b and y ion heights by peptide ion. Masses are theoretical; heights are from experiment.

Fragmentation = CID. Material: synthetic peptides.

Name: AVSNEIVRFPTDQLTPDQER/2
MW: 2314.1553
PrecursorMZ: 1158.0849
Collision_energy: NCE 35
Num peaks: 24
432.220 16 y3
547.247 1 y4
614.314 1 b6
644.300 6 y5
745.348 3 y6
801.897 1 y13 2+
858.432 3 y7
869.484 7 b8
907.973 10 y15 2+
942.479 4 b17 2+
986.490 57 y8
1016.552 5 b9
1073.032 2 y18 2+
1101.517 2 y9
1113.605 2 b10
1122.566 2 y19 2+
1202.565 1 y10
1299.618 11 y11
1329.680 100 b12
1446.686 5 y12
1457.738 2 b13
1570.822 4 b14
1671.870 5 b15
1883.950 25 b17

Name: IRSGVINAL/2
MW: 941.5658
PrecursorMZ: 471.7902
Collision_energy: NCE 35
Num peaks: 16
203.139 8 y2
270.192 6 b2
317.182 9 y3
357.224 3 b3
370.724 9 b7 2+
406.243 100 b8 2+
414.246 2 b4
415.248 1 y8 2+
430.266 8 y4
513.314 23 b5
586.356 1 y6
626.398 30 b6
673.388 7 y7
740.441 22 b7
811.478 21 b8
829.489 1 y8

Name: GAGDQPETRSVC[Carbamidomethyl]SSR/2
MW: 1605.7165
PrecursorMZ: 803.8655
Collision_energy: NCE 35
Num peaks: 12
476.735 7 y8 2+
509.214 2 y4
589.783 6 y10 2+
608.282 3 y5
653.812 100 y11 2+
655.268 2 b7
695.314 4 y6
711.326 1 y12 2+
739.836 2 y13 2+
912.417 1 b9
952.463 3 y8
1098.517 2 b11

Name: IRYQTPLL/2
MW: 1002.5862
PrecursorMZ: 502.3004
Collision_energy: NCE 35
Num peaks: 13
245.186 3 y2
270.192 5 b2
342.239 81 y3
380.211 27 b6 2+
433.256 2 b3
436.753 72 b7 2+
443.286 24 y4
445.758 3 y7 2+
561.314 25 b4
662.362 100 b5
734.408 7 y6
759.415 2 b6
872.499 41 b7

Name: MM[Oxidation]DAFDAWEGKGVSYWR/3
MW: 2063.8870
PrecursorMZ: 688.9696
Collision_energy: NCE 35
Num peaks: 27
262.634 1 y3 2+
279.083 5 b2
394.110 4 b3
448.243 2 y7 2+
465.147 3 b4
476.754 3 y8 2+
524.262 1 y3
541.275 2 y9 2+
611.294 5 y4
612.216 4 b5
634.315 4 y10 2+
649.763 2 b11 2+
669.833 16 y11 2+
678.273 5 b12 2+
710.362 2 y5
727.243 15 b6
767.383 9 y6
798.280 2 b7
800.881 28 y13 2+
836.399 16 y14 2+
893.913 100 y15 2+
895.478 31 y7
952.500 4 y8
967.431 22 y16 2+
984.359 2 b8
1081.542 1 y9
1113.402 1 b9

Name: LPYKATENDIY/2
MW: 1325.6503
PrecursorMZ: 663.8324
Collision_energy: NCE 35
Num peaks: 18
211.144 2 b2
295.165 5 y2
374.207 6 b3
459.240 3 b8 2+
516.753 100 b9 2+
524.235 1 y4
573.340 82 b5
607.290 16 y10 2+
674.387 6 b6
754.325 2 y6
803.430 10 b7
825.362 2 y7
917.473 7 b8
953.457 3 y8
1032.500 40 b9
1116.521 5 y9
1145.584 20 b10
1213.573 1 y10